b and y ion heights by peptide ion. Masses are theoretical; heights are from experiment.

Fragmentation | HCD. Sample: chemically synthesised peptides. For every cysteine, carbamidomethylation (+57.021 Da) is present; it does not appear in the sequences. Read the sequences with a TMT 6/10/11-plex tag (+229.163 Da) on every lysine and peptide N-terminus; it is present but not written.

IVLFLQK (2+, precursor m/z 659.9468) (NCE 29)
(343.254, 96) [b1] (376.276, 35) [y1] (442.323, 83) [b2] (504.334, 44) [y2] (555.407, 68) [b3] (617.418, 55) [y3]
(702.475, 54) [b4] (764.487, 73) [y4] (815.559, 35) [b5] (877.571, 72) [y5] (943.618, 20) [b6] (976.639, 100) [y6]

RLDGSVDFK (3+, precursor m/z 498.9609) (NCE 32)
(193.639, 2) [b1++] (262.176, 2) [y2++] (307.695, 100) [b3++] (336.206, 5) [b4++] (369.223, 2) [y4++] (376.276, 23) [y1]
(379.722, 12) [b5++] (386.271, 1) [b1] (429.256, 9) [b6++] (486.769, 80) [b7++] (523.344, 50) [y2] (560.303, 3) [b8++]
(614.382, 3) [b3] (638.371, 28) [y3] (737.440, 3) [y4] (758.436, 2) [b5] (824.472, 2) [y5] (881.493, 19) [y6]
(972.531, 4) [b7]

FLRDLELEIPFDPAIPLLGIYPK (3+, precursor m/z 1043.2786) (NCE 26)
(376.276, 8) [y1] (473.328, 50) [y2] (565.363, 33) [y8++] (636.392, 33) [y3] (679.898, 17) [b9++] (749.476, 8) [y4]
(806.497, 42) [y5] (859.472, 92) [b12++] (919.581, 8) [y6] (943.517, 50) [b14++] (1000.059, 100) [b15++] (1105.127, 8) [b17++]
(1129.718, 83) [y8] (1358.788, 17) [b9] (1410.892, 8) [y11]

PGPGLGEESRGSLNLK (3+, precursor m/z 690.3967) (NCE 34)
(376.276, 28) [y1] (384.244, 22) [b2] (402.263, 2) [y5++] (489.360, 17) [y2] (508.824, 4) [y7++] (538.319, 6) [b4]
(552.340, 100) [y8++] (603.403, 17) [y3] (605.325, 19) [b10++] (616.862, 32) [y9++] (633.836, 4) [b11++] (651.403, 16) [b5]
(681.383, 14) [y10++] (708.424, 7) [b6] (709.894, 7) [y11++] (716.487, 7) [y4] (766.436, 4) [y12++] (790.915, 7) [b14++]
(794.946, 4) [y13++] (803.519, 3) [y5] (837.467, 19) [b7] (843.473, 25) [y14++] (847.457, 4) [b15++] (860.540, 19) [y6]
(871.984, 16) [y15++] (966.509, 22) [b8]

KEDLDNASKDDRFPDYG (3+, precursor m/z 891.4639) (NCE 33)
(358.739, 5) [b2++] (416.252, 27) [b3++] (451.182, 13) [y4] (472.794, 5) [b4++] (530.308, 27) [b5++] (587.329, 10) [b6++]
(587.428, 18) [b1] (598.251, 8) [y5] (622.848, 8) [b7++] (666.364, 7) [b8++] (671.335, 7) [y9++] (714.852, 12) [y10++]
(716.471, 15) [b2] (750.370, 10) [y11++] (754.352, 50) [y6] (807.391, 78) [y12++] (831.498, 50) [b3] (844.993, 7) [b9++]
(869.379, 77) [y7] (902.506, 100) [b10++] (921.447, 48) [y14++] (960.020, 47) [b11++] (1059.609, 50) [b5]

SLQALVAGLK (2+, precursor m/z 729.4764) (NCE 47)
(317.202, 100) [b1] (376.276, 52) [y1] (430.286, 54) [b2] (489.360, 13) [y2] (546.381, 32) [y3] (558.345, 94) [b3]
(617.418, 34) [y4] (629.382, 85) [b4] (716.487, 13) [y5] (742.466, 46) [b5] (829.571, 6) [y6] (841.534, 14) [b6]
(900.608, 5) [y7] (912.572, 5) [b7] (969.593, 4) [b8] (1028.667, 1) [y8]

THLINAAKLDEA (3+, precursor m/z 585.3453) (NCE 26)
(219.098, 6) [y2] (234.642, 5) [b2++] (291.184, 55) [b3++] (334.124, 5) [y3] (347.726, 52) [b4++] (404.748, 92) [b5++]
(440.266, 100) [b6++] (447.209, 9) [y4] (468.277, 45) [b2] (473.774, 3) [y7++] (475.785, 35) [b7++] (530.795, 17) [y8++]
(581.361, 57) [b3] (587.337, 8) [y9++] (654.414, 45) [b8++] (694.445, 23) [b4] (710.956, 12) [b9++] (768.469, 11) [b10++]
(804.466, 28) [y5] (808.488, 5) [b5] (875.504, 28) [y6] (946.541, 15) [y7] (1060.584, 38) [y8]

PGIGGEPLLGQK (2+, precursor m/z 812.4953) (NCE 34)
(376.276, 56) [y1] (384.244, 45) [b2] (497.328, 61) [b3] (504.334, 17) [y2] (554.350, 22) [b4] (561.356, 78) [y3]
(611.371, 17) [b5] (620.877, 2) [y10++] (674.440, 28) [y4] (740.414, 97) [b6] (787.524, 4) [y5] (837.467, 6) [b7]
(884.577, 100) [y6] (950.551, 26) [b8] (1013.619, 5) [y7] (1063.635, 22) [b9] (1070.641, 12) [y8] (1120.656, 8) [b10]
(1127.662, 42) [y9] (1240.746, 5) [y10] (1248.715, 6) [b11] (1297.768, 6) [y11]

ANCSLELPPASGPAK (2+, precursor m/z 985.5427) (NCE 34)
(301.207, 15) [b1] (376.276, 29) [y1] (415.250, 11) [b2] (428.758, 2) [y7++] (447.313, 2) [y2] (477.285, 6) [y8++]
(544.366, 21) [y3] (575.281, 11) [b3] (601.387, 25) [y4] (662.313, 27) [b4] (688.419, 22) [y5] (759.456, 9) [y6]
(775.397, 27) [b5] (778.421, 1) [y13++] (856.509, 28) [y7] (904.440, 100) [b6] (953.562, 89) [y8] (1017.524, 47) [b7]
(1066.646, 9) [y9] (1114.576, 3) [b8] (1195.688, 3) [y10] (1282.666, 1) [b10] (1308.772, 1) [y11] (1369.698, 1) [b11]
(1395.804, 1) [y12]

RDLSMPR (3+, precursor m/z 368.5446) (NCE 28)
(136.589, 3) [y2++] (175.119, 31) [y1] (193.639, 13) [b1++] (251.153, 100) [b2++] (272.172, 57) [y2] (307.695, 6) [b3++]
(351.211, 28) [b4++] (359.681, 3) [y6++] (403.212, 32) [y3] (416.731, 62) [b5++] (465.257, 12) [b6++] (490.244, 58) [y4]
(603.328, 39) [y5] (718.355, 6) [y6] (832.455, 3) [b5]

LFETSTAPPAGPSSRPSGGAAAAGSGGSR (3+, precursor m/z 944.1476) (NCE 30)
(175.119, 7) [y1] (343.254, 30) [b1] (490.323, 7) [b2] (551.765, 4) [y14++] (619.365, 19) [b3] (629.816, 4) [y15++]
(720.413, 11) [b4] (733.359, 4) [y9] (793.885, 7) [y19++] (807.445, 7) [b5] (864.960, 22) [b15++] (877.930, 11) [y21++]
(908.493, 22) [b6] (918.439, 22) [y12] (926.456, 100) [y22++] (961.975, 19) [y23++] (979.530, 52) [b7] (1012.499, 19) [y24++]
(1056.015, 26) [y25++] (1085.061, 7) [b21++] (1102.524, 26) [y14] (1106.539, 44) [y26++] (1120.579, 7) [b22++] (1156.098, 4) [b23++]
(1171.060, 22) [y27++] (1184.608, 4) [b24++] (1228.124, 4) [b25++] (1244.594, 67) [y28++]

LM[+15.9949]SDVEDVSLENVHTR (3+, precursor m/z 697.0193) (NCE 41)
(175.119, 38) [y1] (207.116, 4) [y3++] (276.167, 22) [y2] (343.254, 39) [b1] (378.193, 10) [y6++] (413.226, 25) [y3]
(478.251, 2) [y8++] (490.290, 32) [b2] (512.294, 13) [y4] (577.322, 9) [b3] (626.337, 35) [y5] (692.349, 100) [b4]
(755.379, 36) [y6] (791.417, 31) [b5] (868.464, 19) [y7] (920.460, 12) [b6] (955.496, 43) [y8] (1035.487, 29) [b7]
(1054.564, 7) [y9] (1134.555, 2) [b8] (1169.591, 7) [y10] (1221.587, 2) [b9] (1298.634, 2) [y11]

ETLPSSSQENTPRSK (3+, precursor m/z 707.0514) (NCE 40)
(358.734, 15) [y4++] (359.213, 62) [b1] (376.276, 18) [y1] (409.258, 3) [y5++] (460.260, 92) [b2] (463.308, 32) [y2]
(466.280, 26) [y6++] (530.801, 3) [y7++] (573.345, 100) [b3] (594.830, 5) [y8++] (638.346, 6) [y9++] (670.397, 5) [b4]
(681.862, 6) [y10++] (716.462, 17) [y4] (725.378, 9) [y11++] (757.429, 22) [b5] (773.905, 89) [y12++] (817.509, 6) [y5]
(828.923, 2) [b13++] (830.447, 14) [y13++] (844.461, 14) [b6] (880.971, 9) [y14++] (1059.552, 8) [b8] (1060.595, 12) [y7]
(1188.595, 11) [b9] (1275.685, 8) [y9] (1302.637, 6) [b10] (1362.718, 6) [y10] (1403.685, 3) [b11] (1449.750, 9) [y11]
(1546.802, 31) [y12]